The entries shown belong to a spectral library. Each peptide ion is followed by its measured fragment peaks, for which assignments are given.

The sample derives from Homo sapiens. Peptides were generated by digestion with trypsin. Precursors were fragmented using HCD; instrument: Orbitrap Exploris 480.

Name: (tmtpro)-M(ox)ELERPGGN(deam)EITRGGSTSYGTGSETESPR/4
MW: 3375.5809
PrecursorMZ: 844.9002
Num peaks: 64
136.075 2 Y immonium
138.055 3
171.076 2
175.118 3 y1
230.169 3
255.144 3 y2-NH3
272.170 3 y2
305.213 2 whole tag
323.224 4
359.202 7 y3
388.286 3
458.261 3
490.262 2 b5++
572.815 2
589.290 4 y5
604.323 2
604.814 2
621.325 14
630.664 2
653.323 9 b9++
800.359 3
805.369 2 y7
807.392 10
807.643 6
814.137 2
817.148 2
817.903 2
818.141 3
818.392 3
822.148 3
824.395 3
824.648 3
828.648 6
828.901 100 precursor-CH4SO++++
829.152 87 precursor-CH4SO++++ isotope
833.891 3
840.395 4 precursor-H2O++++
840.646 3 precursor-NH3++++
852.058 3 y25+++
862.385 2 y8
932.767 3 y27+++
971.953 2 y19++
975.783 2 y28+++
985.461 3
1006.799 2 b26+++
1014.469 4
1020.454 4 y10
1027.468 3 y20-H2O++
1036.477 29 y20++
1043.151 2
1045.806 2
1047.484 6
1051.487 20
1053.160 19
1061.151 2
1062.489 2
1069.151 2
1070.987 2
1072.486 2
1072.819 5
1074.491 5
1151.010 2 y23++
1184.517 2
1199.540 10 y24++
Confidence in the match: 95%

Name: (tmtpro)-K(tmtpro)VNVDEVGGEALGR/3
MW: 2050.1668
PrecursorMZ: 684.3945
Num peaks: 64
112.087 5 R-NH3 immonium
158.092 9 y1-NH3
175.118 31 y1
215.113 9 y2-NH3
230.170 30
232.140 11 y2
232.176 9
233.180 16
305.214 22 whole tag
320.225 27
323.224 7
328.198 6 y3-NH3
355.263 6
369.261 19 b1++
388.287 8
404.797 8
416.260 31 y4
418.795 10 b2++
451.318 13
475.816 30 b3++
511.353 8
525.350 8 b4++
577.378 8
581.395 5
582.863 40 b5++
602.322 7 y6
633.389 7
647.385 33 b6++
659.345 38 y7
670.378 5
678.391 7 precursor-H2O+++
678.723 10 precursor-NH3+++
696.918 15 b7++
753.940 9 b9++
758.414 41 y8
818.461 20 b10++
819.485 7
853.979 11 b11++
869.445 13 y9-H2O
874.485 6
887.455 87 y9
910.506 10
937.011 7
937.509 11
945.521 40
946.021 100
960.519 7
1002.482 34 y10
1003.582 6
1004.584 9
1007.596 6
1009.604 6
1101.551 17 y11
1198.568 7 y12-NH3
1215.594 30 y12
1314.662 32 y13
1658.869 5
1723.922 6
1728.898 14
1730.896 23
1736.918 19
1738.929 21
1740.934 21
1759.888 5
Confidence in the match: 99%